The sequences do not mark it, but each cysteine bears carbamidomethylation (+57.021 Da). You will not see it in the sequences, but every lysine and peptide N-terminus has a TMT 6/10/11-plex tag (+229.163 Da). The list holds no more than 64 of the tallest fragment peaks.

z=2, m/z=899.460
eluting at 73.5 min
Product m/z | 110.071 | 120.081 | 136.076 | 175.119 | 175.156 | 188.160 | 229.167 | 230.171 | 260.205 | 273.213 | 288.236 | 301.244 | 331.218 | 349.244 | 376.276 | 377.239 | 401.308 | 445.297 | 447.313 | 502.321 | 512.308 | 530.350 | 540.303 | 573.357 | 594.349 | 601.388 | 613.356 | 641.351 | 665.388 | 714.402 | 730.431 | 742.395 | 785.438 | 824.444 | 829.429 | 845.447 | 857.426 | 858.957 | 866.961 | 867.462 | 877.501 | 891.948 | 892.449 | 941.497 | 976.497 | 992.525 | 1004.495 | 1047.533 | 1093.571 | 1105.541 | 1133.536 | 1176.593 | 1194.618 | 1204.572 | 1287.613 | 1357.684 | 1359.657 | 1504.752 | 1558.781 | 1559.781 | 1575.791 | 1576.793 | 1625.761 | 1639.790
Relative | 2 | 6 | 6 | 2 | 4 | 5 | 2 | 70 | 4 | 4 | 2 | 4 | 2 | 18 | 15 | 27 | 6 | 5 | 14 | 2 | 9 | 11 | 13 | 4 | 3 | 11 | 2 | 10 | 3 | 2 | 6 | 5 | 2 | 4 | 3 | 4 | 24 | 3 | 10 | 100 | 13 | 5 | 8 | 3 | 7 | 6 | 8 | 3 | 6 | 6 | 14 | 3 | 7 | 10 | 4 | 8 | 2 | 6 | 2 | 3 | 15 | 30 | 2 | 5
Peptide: FYTTDFEAM[Oxidation]AK
Certainty: 0.99
Elemental formula: C77[13C]8H126N14[15N]2O24S | Monoisotopic mass: 1796.9061 Da | Explained intensity: 75% | Backbone bonds with an ion: 10 of 10 | Protein: Magnesium-protoporphyrin IX monomethyl ester [oxidative] cyclase (acsF, Q31LY2) | Protein positions: 30-40 | Order taken from the database: none
Peak annotations: {"120.081": "immonium F", "136.076": "immonium Y", "230.171": "whole tag", "349.244": "a1", "376.276": "y1", "377.239": "b1", "447.313": "y2", "512.308": "a2", "530.350": "y3-CH4SO", "540.303": "b2", "594.349": "y3", "601.388": "y4-CH4SO", "613.356": "a3", "641.351": "b3", "665.388": "y4", "714.402": "a4", "730.431": "y5-CH4SO", "742.395": "b4", "829.429": "a5", "857.426": "b5", "867.462": "prec-CH4SO++", "877.501": "y6-CH4SO", "941.497": "y6", "976.497": "a6", "992.525": "y7-CH4SO", "1004.495": "b6", "1093.571": "y8-CH4SO", "1105.541": "a7", "1133.536": "b7", "1176.593": "a8", "1194.618": "y9-CH4SO", "1204.572": "b8", "1287.613": "b9-CH4SO", "1357.684": "y10-CH4SO"}

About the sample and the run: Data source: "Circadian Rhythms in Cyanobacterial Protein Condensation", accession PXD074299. The sample analysed here came from Synechococcus elongatus PCC 7942 = FACHB-805. Recorded for this sample: strain: PCC 7942; time: dawn; extract: soluble supernatant fraction. Digestion: trypsin. Recorded with HCD fragmentation (instrument: Orbitrap Fusion Lumos).